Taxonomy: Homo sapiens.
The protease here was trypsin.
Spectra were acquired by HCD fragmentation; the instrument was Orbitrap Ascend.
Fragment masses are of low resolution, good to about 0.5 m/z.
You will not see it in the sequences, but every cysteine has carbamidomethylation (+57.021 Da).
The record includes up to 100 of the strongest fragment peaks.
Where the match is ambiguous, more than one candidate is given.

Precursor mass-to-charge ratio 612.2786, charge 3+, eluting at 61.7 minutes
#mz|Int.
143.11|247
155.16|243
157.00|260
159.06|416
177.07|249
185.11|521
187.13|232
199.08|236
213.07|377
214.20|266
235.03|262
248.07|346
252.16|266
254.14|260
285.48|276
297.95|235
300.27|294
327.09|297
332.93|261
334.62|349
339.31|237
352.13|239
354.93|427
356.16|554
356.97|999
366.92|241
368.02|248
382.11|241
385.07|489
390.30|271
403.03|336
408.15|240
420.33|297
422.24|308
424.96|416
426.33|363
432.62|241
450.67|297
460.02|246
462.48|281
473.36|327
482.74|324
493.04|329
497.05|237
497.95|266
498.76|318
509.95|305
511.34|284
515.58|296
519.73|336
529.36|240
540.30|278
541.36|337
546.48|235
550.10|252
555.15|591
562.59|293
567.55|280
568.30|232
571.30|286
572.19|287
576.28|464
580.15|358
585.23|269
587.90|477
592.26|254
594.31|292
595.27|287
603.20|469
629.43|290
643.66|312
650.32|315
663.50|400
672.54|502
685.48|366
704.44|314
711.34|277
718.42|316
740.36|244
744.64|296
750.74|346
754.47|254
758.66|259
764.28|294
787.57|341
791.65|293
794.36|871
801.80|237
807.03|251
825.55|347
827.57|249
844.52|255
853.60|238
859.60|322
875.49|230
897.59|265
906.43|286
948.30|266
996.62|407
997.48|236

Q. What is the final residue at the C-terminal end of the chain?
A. The residue is arginine (R).

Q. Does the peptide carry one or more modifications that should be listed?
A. Yes, namely a heavy SILAC label on R15.

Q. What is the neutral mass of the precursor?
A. 1833.814 Da, from (m/z − 1.00728) × 3.

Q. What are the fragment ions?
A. y1 = 185.11, y6 = 859.60, y7 = 996.62, y7++ = 498.76, y12++ = 750.74, y13++ = 794.36, b2 = 248.07, b4 = 422.24, b7 = 740.36, b8++ = 420.33, b10++ = 546.48, b11++ = 603.20, imm(W) = 159.06, y7 isotope = 997.48

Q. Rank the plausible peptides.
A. SCSSSCAVHDLIFWR[Label:13C(6)15N(4)] [firm]